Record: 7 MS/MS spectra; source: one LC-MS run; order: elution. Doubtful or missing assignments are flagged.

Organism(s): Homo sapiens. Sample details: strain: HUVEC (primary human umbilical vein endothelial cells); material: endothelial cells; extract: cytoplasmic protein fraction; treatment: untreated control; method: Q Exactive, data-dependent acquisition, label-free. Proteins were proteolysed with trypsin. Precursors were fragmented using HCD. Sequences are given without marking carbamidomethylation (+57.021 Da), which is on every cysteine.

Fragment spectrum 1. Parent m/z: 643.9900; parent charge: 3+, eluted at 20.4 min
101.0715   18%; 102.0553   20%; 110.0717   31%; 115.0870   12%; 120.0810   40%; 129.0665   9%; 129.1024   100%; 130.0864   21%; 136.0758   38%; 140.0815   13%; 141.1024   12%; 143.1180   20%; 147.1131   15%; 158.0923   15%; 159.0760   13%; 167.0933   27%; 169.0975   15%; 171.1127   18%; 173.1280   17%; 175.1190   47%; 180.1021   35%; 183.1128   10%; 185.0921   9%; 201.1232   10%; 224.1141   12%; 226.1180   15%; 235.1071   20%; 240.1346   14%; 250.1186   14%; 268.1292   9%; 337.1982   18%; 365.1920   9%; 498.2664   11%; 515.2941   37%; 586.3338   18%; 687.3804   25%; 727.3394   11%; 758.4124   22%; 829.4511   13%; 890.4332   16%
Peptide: VAGGGSSGATPTSAAATAPSGVR
Estimated confidence: 90%
Modifications: none
Precursor mass error: -3.6 ppm
From protein: Tubulinyl-Tyr carboxypeptidase 1 (VASH1, Q7L8A9)
Order not fixed by the main ion series: V1-A2, G3-A14, P19-V22
Fragment assignments: y1 175.1190; y5 515.2941; y6 586.3338; y7 687.3804; y8 758.4124; y9 829.4511; b2 171.1127; y1-NH3 158.0923; y5-NH3 498.2664; b10-H2O 727.3394; a2 143.1180

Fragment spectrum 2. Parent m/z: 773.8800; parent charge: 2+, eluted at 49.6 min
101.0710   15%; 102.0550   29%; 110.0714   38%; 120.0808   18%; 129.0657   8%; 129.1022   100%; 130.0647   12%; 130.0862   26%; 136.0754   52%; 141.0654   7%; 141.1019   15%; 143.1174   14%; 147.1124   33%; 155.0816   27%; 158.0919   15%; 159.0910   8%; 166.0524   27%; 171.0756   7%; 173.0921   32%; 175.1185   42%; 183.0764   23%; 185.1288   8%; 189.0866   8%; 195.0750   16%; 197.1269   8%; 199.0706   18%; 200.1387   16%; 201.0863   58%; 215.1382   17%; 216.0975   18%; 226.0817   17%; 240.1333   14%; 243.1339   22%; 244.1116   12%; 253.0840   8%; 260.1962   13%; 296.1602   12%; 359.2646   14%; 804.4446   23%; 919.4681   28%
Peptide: EALENAN[Deamidated]TNTEVLK
Estimated confidence: 85%
Modifications: deamidation on N7
Precursor mass error: -4.4 ppm
From protein: Charged multivesicular body protein 4b (CHMP4B, Q9H444)
Order not fixed by the main ion series: E1-A2, L3-A6, T8-E11
Fragment assignments: y1 147.1124; y2 260.1962; y3 359.2646; y7 804.4446; y8 919.4681; b2 201.0863; y1-H2O 129.1022; y1-NH3 130.0862; b2-H2O 183.0764; b3-H2O 296.1602; a1 102.0550; a2 173.0921

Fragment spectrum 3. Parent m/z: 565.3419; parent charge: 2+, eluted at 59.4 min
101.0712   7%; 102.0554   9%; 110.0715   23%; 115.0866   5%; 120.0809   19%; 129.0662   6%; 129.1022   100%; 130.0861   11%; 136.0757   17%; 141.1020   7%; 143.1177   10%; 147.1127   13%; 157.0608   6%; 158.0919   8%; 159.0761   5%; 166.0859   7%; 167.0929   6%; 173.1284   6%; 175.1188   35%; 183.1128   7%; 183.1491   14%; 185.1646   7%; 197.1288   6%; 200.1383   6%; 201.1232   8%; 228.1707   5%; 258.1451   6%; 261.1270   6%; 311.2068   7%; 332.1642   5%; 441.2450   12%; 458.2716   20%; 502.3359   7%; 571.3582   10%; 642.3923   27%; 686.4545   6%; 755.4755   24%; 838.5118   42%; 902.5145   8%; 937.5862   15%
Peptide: KVM[Oxidation]LALPSVR
Estimated confidence: 99%
Modifications: oxidation on M3
Precursor mass error: +0.3 ppm
From protein: Protein phosphatase 1 regulatory subunit 7 (PPP1R7, Q15435)
Order not fixed by the main ion series: K1-V2, P7-V9
Fragment assignments: y1 175.1188; y4 458.2716; y5 571.3582; y6 642.3923; y7 755.4755; y8 902.5145; b2 228.1707; y1-NH3 158.0919; y4-NH3 441.2450; y8-CH4SO 838.5118; y9-CH4SO 937.5862; b3-CH4SO 311.2068; int M[Oxidation]LA 332.1642

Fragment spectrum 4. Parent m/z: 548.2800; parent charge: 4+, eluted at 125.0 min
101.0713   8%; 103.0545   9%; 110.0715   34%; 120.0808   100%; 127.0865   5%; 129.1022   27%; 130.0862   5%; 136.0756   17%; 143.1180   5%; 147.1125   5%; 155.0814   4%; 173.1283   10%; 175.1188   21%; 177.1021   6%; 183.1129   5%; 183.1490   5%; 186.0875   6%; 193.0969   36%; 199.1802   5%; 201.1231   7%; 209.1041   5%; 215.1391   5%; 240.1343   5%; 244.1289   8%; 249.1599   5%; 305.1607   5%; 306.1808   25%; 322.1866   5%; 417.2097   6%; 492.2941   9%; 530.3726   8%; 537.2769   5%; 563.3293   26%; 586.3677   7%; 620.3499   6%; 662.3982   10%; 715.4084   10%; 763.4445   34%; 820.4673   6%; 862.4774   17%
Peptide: FGQAEKTELDAHFENLLAR at M+1
Estimated confidence: 60%
Fragment assignments: y1 175.1188; y5 586.3677; y6 715.4084; y7 862.4774; a2 177.1021; a3 305.1607; imm. Q 101.0713; imm. H 110.0715; imm. F 120.0808

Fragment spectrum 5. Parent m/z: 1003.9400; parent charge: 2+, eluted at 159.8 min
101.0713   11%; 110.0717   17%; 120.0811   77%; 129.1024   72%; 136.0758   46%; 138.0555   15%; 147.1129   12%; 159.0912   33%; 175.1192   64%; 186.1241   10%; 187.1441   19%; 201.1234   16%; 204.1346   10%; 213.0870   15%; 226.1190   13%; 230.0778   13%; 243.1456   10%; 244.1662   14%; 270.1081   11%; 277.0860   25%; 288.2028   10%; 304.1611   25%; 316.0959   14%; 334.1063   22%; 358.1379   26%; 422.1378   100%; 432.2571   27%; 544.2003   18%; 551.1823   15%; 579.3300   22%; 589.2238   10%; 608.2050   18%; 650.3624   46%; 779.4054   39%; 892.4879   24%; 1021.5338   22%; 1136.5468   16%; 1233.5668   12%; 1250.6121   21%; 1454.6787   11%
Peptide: Q[Deamidated]YMEGFNDELEAFKER
Estimated confidence: 65%
Also possible: QYMEGFNDELEAFKER at M+1 (confidence 30%)
The extra dalton could be deamidation or an isotope peak.
From protein: Hsp90 co-chaperone Cdc37 (CDC37, Q16543)
Fragment assignments under the best match: y1 175.1192; y2 304.1611; y3 432.2571; y4 579.3300; y5 650.3624; y6 779.4054; y7 892.4879; y8 1021.5338; y9 1136.5468; y10 1250.6121; y12 1454.6787; y10-NH3 1233.5668; int ND 230.0778; imm. F 120.0811; imm. Y 136.0758

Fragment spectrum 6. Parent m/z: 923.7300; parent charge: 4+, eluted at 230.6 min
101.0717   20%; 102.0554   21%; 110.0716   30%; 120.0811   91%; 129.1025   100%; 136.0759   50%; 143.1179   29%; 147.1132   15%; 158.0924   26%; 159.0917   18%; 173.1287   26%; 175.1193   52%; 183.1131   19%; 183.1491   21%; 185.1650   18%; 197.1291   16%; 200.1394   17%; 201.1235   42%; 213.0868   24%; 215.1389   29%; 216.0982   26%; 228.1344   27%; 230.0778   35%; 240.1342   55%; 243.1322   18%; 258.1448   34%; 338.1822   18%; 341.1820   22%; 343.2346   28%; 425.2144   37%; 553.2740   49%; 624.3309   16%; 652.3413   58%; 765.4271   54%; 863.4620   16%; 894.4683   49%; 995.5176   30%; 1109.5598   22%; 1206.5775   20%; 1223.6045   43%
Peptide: LSGLTSTLPDTVLSHLFSQEELVNNTELVQSYR at M+1
Estimated confidence: 90%
Modifications: none
From protein: Protein NDRG4 (NDRG4, Q9ULP0)
Order not fixed by the main ion series: L1-S2, L4-V23
Fragment assignments: y1 175.1193; y2 338.1822; y3 425.2144; y4 553.2740; y5 652.3413; y6 765.4271; y7 894.4683; y8 995.5176; y9 1109.5598; y10 1223.6045; b2 201.1235; b3 258.1448; y1-NH3 158.0924; y10-NH3 1206.5775; b2-H2O 183.1131; b3-H2O 240.1342; a2 173.1287; int LT-H2O 197.1291; int VQ-CO 200.1394; int PD 213.0868; int LT 215.1389; int SQ 216.0982; int VQ 228.1344; int EL 243.1322; imm. Q 101.0717; imm. E 102.0554; imm. H 110.0716; imm. F 120.0811; imm. Y 136.0759

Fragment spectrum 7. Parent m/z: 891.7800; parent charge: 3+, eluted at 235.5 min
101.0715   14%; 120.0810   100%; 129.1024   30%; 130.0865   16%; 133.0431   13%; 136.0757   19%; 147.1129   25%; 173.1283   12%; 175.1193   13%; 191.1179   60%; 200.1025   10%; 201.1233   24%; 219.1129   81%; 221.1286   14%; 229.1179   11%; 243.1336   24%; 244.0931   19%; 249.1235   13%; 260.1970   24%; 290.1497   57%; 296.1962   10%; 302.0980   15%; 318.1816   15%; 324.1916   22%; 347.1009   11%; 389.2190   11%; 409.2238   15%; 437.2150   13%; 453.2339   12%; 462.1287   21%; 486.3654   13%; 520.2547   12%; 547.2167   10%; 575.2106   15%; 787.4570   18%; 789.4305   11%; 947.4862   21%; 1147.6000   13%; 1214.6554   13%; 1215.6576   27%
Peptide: AFAFVTFADDQIAQSLCGEDLIIK at M+1
Estimated confidence: 85%
Modifications: only the fixed ones
From protein: TAR DNA-binding protein 43 (TARDBP, Q13148)
Order not fixed by the main ion series: A1-F2, V5-Q14, S15-L16, G18-D20
Fragment assignments: y1 147.1129; y2 260.1970; y4 486.3654; y7 787.4570; y8 947.4862; y10 1147.6000; b2 219.1129; b3 290.1497; b4 437.2150; y1-H2O 129.1024; y1-NH3 130.0865; a2 191.1179; a4 409.2238; int VT-CO 173.1283; int AQ 200.1025; int VT 201.1233; int TF-CO 221.1286; int DL 229.1179; int DQ 244.0931; int TF 249.1235; int ADD 302.0980; int AFV 318.1816; int CGE 347.1009; int CGED 462.1287; imm. Q 101.0715; imm. F 120.0810; imm. C(cam) 133.0431